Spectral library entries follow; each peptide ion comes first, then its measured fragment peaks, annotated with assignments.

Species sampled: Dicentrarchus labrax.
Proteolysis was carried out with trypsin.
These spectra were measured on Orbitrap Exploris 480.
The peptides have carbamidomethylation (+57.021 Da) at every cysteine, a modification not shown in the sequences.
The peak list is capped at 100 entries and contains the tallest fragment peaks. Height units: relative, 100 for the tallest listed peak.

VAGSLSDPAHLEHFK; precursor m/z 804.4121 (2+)
120.0805/10.1 imm F | 126.0549/7.1 | 129.1019/21.4 y1-H2O | 130.0861/6.9 y1-NH3
133.0428/7.3 | 136.0758/7.7 | 138.0549/23.0 | 143.1176/21.4 a2
147.1129/13.2 y1 | 168.0656/8.1 | 171.1125/22.9 b2 | 173.1279/4.3
175.1184/16.4 | 178.0519/7.0 | 183.1127/4.2 | 185.0919/5.2
187.1068/3.9 | 204.0864/7.6 | 216.0969/6.6 int(AGS) | 228.1347/13.9 b3
229.1156/6.8 | 233.0953/4.5 | 240.1350/10.7 int(GSL-H2O) | 258.1446/3.8 int(GSL)
260.1960/4.5 | 270.1436/10.6 | 285.1342/5.4 int(HF) | 287.1712/9.1 a4
294.1811/20.6 y2 | 297.1557/17.9 b4-H2O | 301.1856/5.7 | 304.1606/5.4
311.1724/9.0 | 315.1659/15.7 b4 | 329.1841/13.5 int(AGSL) | 382.2439/4.1
400.2566/9.6 a5 | 410.2385/6.4 b5-H2O | 428.2501/6.2 b5 | 431.2463/13.2 y3
442.1890/4.1 | 489.7617/12.5 y8^2+ | 531.2400/4.9 | 548.2836/9.0 int(PAHLE)
560.2835/10.4 y4 | 590.7890/5.9 y10^2+ | 612.2930/4.1 b7-H2O | 630.3120/9.0 b7
643.8258/4.2 | 647.3345/7.1 y11^2+ | 657.8233/7.2 b13^2+ | 673.3705/12.6 y5
685.3366/10.5 | 690.8456/6.0 y12^2+ | 698.8359/4.5 | 710.3542/4.6 y13-H2O^2+
719.3593/21.1 y13^2+ | 745.8679/4.6 y14-H2O^2+ | 747.3608/4.1 | 750.3499/5.6
751.3564/5.8 | 752.3494/4.3 | 754.8793/20.5 y14^2+ | 785.4035/22.9
786.3901/30.5 | 795.4046/7.3 prec-H2O^2+ | 795.9069/8.8 prec-NH3^2+ | 810.4312/16.2 y6
832.4081/9.9 | 850.4186/4.8 | 879.4101/5.4 | 880.4052/5.5
881.4434/8.7 | 887.4176/3.7 | 907.4835/4.2 | 935.4592/5.6 b10
960.4985/6.1 y8-H2O | 978.5153/100.0 y8 | 1007.4832/3.8 | 1034.4762/4.7
1042.4757/5.6 | 1044.4752/7.4 | 1048.5367/5.5 b11 | 1093.5483/21.3 y9
1144.5580/3.9 | 1157.4935/7.0 | 1159.4965/8.0 | 1160.5153/6.5
1177.5848/8.2 b12 | 1180.5726/43.2 y10 | 1182.5630/4.0 | 1258.5872/4.3
1293.6616/12.8 y11 | 1294.6472/7.5 | 1314.6399/6.6 b13 | 1343.6299/4.4
1345.6116/4.4 | 1380.6873/4.8 y12 | 1437.7212/15.2 y13 | 1438.7056/11.2
Conf.: almost certain, 99%

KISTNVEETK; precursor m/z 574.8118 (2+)
120.0807/1.9 | 129.1024/100.0 y1-H2O | 130.0865/6.2 y1-NH3 | 136.0759/6.2
143.1178/1.6 | 147.1128/11.9 y1 | 167.0930/1.7 | 171.1133/2.4
171.1492/5.0 | 175.1196/3.5 | 182.1285/1.1 | 185.0918/1.2
197.1290/1.0 | 197.1647/11.6 | 199.1443/2.3 | 200.1402/2.4
201.1236/1.3 | 214.1915/2.0 a2 | 224.1766/2.8 b2-H2O | 225.0993/1.2
225.1599/1.8 b2-NH3 | 226.1553/12.7 | 229.1185/1.5 | 230.1509/2.9 y2-H2O
235.1448/6.7 | 239.1150/1.3 | 242.1870/4.2 b2 | 244.1658/48.4
248.1605/13.4 y2 | 251.1501/3.5 | 253.0935/1.6 | 259.0932/1.1
260.1970/1.4 | 263.1417/1.3 | 292.1661/4.9 | 303.1311/1.7 int(STN)
303.2141/1.1 | 313.1892/1.6 b6-H2O^2+ | 314.0806/2.8 | 331.1996/5.8
359.1903/3.4 y3-H2O | 377.1966/5.6 | 378.7209/2.4 | 402.1982/2.3 y7-NH3^2+
411.1371/1.4 | 434.7635/1.1 | 442.7689/5.0 | 448.2654/2.1
476.2631/8.5 | 488.2354/1.5 y4-H2O | 506.2484/4.8 y4 | 513.2121/5.0
524.3087/1.2 | 524.8083/1.2 | 525.2809/1.0 | 531.2346/2.4
533.3098/1.3 | 539.2291/5.5 | 545.2414/2.7 | 547.3350/2.1
554.7994/1.3 | 556.8071/1.1 | 557.2305/8.5 | 557.7917/2.3
565.8104/3.3 prec-H2O^2+ | 566.2993/7.9 prec-NH3^2+ | 605.3120/3.0 y5 | 615.2832/6.5
633.8276/1.3 | 642.2753/1.0 | 643.3839/1.6 b6 | 657.3737/3.4
659.3828/1.4 | 719.3580/3.0 y6 | 756.4379/32.4 | 761.3364/1.4
762.8685/3.0 | 772.4213/2.1 b7 | 773.4105/1.0 | 778.3497/3.5
820.4020/4.9 y7 | 871.4226/1.1 | 884.5420/3.7 | 889.4239/3.4 y8-H2O
901.4655/4.7 b8 | 907.4376/48.1 y8 | 938.4883/1.4 | 939.4667/1.1
978.4661/1.0 | 1002.5117/2.7 b9 | 1003.5312/1.7 | 1020.5231/17.4 y9
1030.4800/1.2 | 1049.5497/1.4
Conf.: almost certain, 99%

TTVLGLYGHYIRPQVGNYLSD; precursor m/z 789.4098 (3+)
120.0807/29.8 | 129.1022/37.8 int(VG-CO) | 130.0657/7.4 | 130.0862/19.4
133.0436/6.4 | 134.0449/35.6 y1 | 136.0757/100.0 imm Y | 138.0551/9.0
147.1127/16.4 | 157.0976/8.9 int(VG) | 159.0915/14.9 | 173.1285/11.9 int(TV-CO)
175.1082/10.4 a2 | 183.1494/8.1 | 185.0917/25.6 b2-H2O | 185.1651/6.8
187.1439/22.7 | 201.1228/15.7 int(TV) | 203.0664/17.0 y2-H2O | 203.1029/21.5 b2
204.1345/5.9 | 211.1446/5.8 | 214.1198/5.7 | 215.1391/11.6
221.0768/87.8 y2 | 247.1440/5.9 | 263.0699/5.6 | 284.1606/44.0 b3-H2O
290.1318/17.3 | 302.1721/13.6 b3 | 304.1644/6.0 | 318.1290/9.8
458.1353/5.8 | 679.3451/6.4 | 682.2449/15.3 | 728.3831/9.0
775.3748/6.8 | 780.3812/7.0 | 781.3839/7.9 y13^2+ | 785.4247/8.0
787.4277/8.9 b8-H2O | 792.4219/8.6 | 795.9135/7.7 | 804.4419/10.6
809.9124/6.4 y14^2+ | 810.4211/9.7 y14^2+ isotope | 815.4187/7.0 | 834.4454/8.4
834.9573/9.0 | 846.4247/7.0 | 850.4730/7.6 | 852.4583/13.2
866.4538/11.2 | 866.9528/17.6 | 887.4371/5.8 | 899.5063/6.6
902.4960/6.7 | 903.5048/7.4 | 904.4921/6.3 | 908.4420/6.2
910.4706/6.3 | 915.9878/8.4 | 916.5026/10.3 | 922.4801/6.9
925.5090/6.7 | 926.4988/6.6 b17-H2O^2+ | 928.4930/8.6 | 931.4565/5.6
935.5033/69.0 b17^2+ | 1003.0375/28.9 | 1016.5685/7.0 | 1017.0373/47.1 b18^2+
1021.5264/8.9 | 1024.5236/8.3 y18-NH3^2+ | 1025.0013/15.2 | 1047.5850/16.6
1048.5752/7.1 | 1059.5618/8.2 | 1073.5828/13.9 b19^2+ | 1076.4939/7.4
1077.4961/7.8 | 1091.5527/6.9 | 1097.5863/5.6 | 1098.5911/9.4
1099.5999/13.2 | 1100.5983/15.4 | 1105.5697/6.9 b10 | 1107.5131/5.8
1122.5890/7.0 | 1134.6072/5.8 | 1149.5758/7.6 | 1214.6252/6.7
1215.6205/7.4 | 1220.5886/6.1 | 1285.6472/11.4 | 1362.6624/9.0
1374.7660/6.6 b12 | 1375.7377/5.7 | 1562.8026/5.8 | 1618.7913/6.5 y14
Conf.: almost certain, 99%